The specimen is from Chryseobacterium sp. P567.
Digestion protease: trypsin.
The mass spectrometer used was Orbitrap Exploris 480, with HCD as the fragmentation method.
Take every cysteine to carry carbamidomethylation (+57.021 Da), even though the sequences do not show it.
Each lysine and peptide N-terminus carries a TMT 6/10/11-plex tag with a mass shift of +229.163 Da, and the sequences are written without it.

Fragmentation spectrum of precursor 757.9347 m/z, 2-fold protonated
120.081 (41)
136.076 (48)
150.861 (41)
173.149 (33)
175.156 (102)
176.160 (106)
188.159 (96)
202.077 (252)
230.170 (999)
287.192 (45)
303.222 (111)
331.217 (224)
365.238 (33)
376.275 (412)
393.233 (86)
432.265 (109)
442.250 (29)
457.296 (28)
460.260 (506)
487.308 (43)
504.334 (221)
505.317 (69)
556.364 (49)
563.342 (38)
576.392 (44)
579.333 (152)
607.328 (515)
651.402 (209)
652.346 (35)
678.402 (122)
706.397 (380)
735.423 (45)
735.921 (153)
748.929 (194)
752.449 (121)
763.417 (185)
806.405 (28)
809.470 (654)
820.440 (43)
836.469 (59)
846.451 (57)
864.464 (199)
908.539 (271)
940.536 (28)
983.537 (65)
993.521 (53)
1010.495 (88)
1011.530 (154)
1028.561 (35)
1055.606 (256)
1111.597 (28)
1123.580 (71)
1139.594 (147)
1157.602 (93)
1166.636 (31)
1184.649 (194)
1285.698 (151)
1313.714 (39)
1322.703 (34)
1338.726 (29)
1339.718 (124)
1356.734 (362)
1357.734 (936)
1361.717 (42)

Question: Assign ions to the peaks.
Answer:
- 376.275: y1
- 504.334: y2
- 651.402: y3
- 752.449: y4
- 809.470: y5
- 908.539: y6
- 1055.606: y7
- 1184.649: y8
- 331.217: b1
- 460.260: b2
- 607.328: b3
- 706.397: b4
- 763.417: b5
- 864.464: b6
- 1011.530: b7
- 1139.594: b8
- 487.308: y2-NH3
- 735.423: y4-NH3
- 1166.636: y8-H2O
- 442.250: b2-H2O
- 846.451: b6-H2O
- 993.521: b7-H2O
- 303.222: a1
- 432.265: a2
- 579.333: a3
- 678.402: a4
- 836.469: a6
- 983.537: a7
- 1111.597: a8
- 748.929: parent-H2O++
- 120.081: F immonium
- 230.170: cleaved tag

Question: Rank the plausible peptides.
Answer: TEFVGTFQK
Match probability: 99%

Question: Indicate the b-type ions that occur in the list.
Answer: b1, b2, b3, b4, b5, b6, b7 and b8.

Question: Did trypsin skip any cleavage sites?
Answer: No.

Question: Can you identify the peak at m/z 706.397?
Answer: m/z 706.397 is assigned as b4, that is, the first 4 residues (TEFV), charge 1+.